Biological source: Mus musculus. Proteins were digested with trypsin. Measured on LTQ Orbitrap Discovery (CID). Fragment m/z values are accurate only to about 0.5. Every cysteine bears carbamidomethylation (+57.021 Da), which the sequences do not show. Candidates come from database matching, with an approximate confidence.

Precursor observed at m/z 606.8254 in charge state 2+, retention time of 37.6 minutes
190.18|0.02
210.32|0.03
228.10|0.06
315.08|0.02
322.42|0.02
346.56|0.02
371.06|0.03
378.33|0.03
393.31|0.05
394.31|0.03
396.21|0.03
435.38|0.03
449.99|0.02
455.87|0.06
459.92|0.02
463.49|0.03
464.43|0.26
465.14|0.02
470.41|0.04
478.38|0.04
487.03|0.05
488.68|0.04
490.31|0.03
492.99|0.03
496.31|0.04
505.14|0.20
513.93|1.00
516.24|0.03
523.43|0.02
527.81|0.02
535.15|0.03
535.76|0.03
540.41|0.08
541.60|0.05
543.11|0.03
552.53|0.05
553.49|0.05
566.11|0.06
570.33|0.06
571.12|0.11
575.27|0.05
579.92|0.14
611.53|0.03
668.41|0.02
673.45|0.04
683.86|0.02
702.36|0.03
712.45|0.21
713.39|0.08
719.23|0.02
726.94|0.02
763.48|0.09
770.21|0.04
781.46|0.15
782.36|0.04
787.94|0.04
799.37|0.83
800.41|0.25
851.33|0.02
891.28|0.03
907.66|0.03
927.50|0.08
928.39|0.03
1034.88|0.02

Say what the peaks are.
322.42 = y2, 393.31 = y3, 396.21 = b4-H2O, 464.43 = y8 2+, 505.14 = y9-H2O 2+, 513.93 = y9 2+, 523.43 = y4-NH3, 540.41 = y4, 611.53 = y5, 673.45 = b7, 712.45 = y6, 713.39 = y6 13C, 781.46 = y7-H2O, 799.37 = y7, 800.41 = y7 13C, 927.50 = y8, 928.39 = y8 13C

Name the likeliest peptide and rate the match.
ADVKSTAFAFR (confidence 0.99)

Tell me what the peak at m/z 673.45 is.
At m/z 673.45 the ion is b7, which denotes the first 7 residues (ADVKSTA), charge 1+.

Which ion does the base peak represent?
The signal at m/z 513.93 corresponds to y9 2+, namely the last 9 residues (VKSTAFAFR), charge 2+.